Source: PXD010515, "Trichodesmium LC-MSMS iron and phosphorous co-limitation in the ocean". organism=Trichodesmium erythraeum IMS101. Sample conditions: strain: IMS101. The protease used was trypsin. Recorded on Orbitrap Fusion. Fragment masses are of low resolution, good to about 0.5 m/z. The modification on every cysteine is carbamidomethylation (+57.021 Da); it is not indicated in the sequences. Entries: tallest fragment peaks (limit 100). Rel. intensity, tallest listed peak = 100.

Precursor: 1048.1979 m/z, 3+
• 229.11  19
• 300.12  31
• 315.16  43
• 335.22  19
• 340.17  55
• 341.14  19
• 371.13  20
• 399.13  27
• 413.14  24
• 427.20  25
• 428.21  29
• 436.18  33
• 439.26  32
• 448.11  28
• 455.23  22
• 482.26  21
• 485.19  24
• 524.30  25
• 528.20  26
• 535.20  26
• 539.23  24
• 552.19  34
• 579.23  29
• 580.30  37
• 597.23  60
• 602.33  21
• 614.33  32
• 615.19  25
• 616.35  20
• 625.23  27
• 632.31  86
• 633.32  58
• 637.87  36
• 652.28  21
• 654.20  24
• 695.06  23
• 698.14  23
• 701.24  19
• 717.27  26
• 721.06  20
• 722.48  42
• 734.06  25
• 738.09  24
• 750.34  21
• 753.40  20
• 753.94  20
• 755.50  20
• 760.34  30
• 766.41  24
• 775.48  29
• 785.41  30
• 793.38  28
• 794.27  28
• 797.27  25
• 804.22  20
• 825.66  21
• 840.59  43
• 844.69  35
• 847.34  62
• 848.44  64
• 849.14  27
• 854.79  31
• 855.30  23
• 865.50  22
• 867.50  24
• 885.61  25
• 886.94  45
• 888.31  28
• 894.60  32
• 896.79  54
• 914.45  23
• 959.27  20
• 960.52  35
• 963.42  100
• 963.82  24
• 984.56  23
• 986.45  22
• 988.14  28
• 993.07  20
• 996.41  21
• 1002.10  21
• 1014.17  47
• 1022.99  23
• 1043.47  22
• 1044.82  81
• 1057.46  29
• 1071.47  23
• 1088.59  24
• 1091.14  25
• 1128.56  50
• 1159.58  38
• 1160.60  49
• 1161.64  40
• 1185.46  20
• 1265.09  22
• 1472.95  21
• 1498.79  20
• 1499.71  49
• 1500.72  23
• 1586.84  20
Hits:
- NSLNNASSEISTPIESPEIAQISKPESTAK | secure
Theoretical neutral mass: 3141.5677 Da
Precursor error: +1.3 ppm
Explained intensity: 22%
Cleavages seen: 14 of 29
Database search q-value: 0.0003
From protein: EamA domain-containing protein (Tery_0269, Q119S2)
Residues: 221-250
Organism: Trichodesmium erythraeum
Neutral mass: 3141.572 Da
Fragment matches:
* 315.16 = b3
* 535.20 = y5
* 580.30 = y11++
* 597.23 = b6-NH3
* 614.33 = b6
* 632.31 = y6
* 701.24 = b7
* 760.34 = y7
* 793.38 = y15++
* 847.34 = y8
* 914.45 = y17++
* 960.52 = y9
* 963.42 = y18++
* 1088.59 = y10
* 1159.58 = y11
* 1265.09 = y24++
* 1498.79 = y14